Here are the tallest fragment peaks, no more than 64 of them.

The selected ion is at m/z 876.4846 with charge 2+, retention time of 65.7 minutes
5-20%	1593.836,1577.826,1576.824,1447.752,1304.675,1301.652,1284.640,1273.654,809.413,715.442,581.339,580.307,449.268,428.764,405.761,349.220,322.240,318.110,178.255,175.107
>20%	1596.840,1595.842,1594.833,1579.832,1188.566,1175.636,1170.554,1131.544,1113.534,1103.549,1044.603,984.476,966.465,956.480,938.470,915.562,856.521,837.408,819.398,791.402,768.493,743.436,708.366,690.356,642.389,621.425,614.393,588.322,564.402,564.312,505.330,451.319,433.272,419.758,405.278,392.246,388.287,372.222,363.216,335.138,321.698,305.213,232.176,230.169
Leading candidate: (tmtpro)-QM(ox)QEFFGLK(tmtpro)
Confidence: 0.99
Formula: C68[13C]14H128N14[15N]4O21S
Calculated mass: 1750.9573 Da
Mass error: -1.5 ppm
Matched intensity: 50%
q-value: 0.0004
From protein: Interstitial collagenase (MMP1, P03956)
Protein positions: 66-74
Species: Homo sapiens
Order taken from the database: none
Peak identities:
- y1, 451.319
- b1, 433.272
- y3, 621.425
- b4, 837.408
- tag ion, 305.213
- b5, 984.476
- y4, 768.493
- b3, 708.366
- b5-H2O, 966.465
- b4-H2O, 819.398
- b6, 1131.544
- a5, 956.480
- y5, 915.562
- b7-H2O, 1170.554
- y2, 564.402
- b7, 1188.566
- b6-H2O, 1113.534
- b3-H2O, 690.356
- y6, 1044.603
- a1, 405.278
- a6, 1103.549
- b2, 580.307
- b8, 1301.652
- a4, 809.413
- a8, 1273.654

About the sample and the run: This one is from Homo sapiens. Conditioned medium (secretome) of IMR-90 fibroblasts; trypsin digestion, TMT labelling, pooling and fractionation; LC-MS/MS on an Orbitrap Fusion Lumos. Sample conditions: strain: IMR-90; material: lung fibroblast culture supernatant (secretome); method: TMT multiplexed, Orbitrap Fusion Lumos; extract: tryptic peptides. The digesting enzyme was trypsin.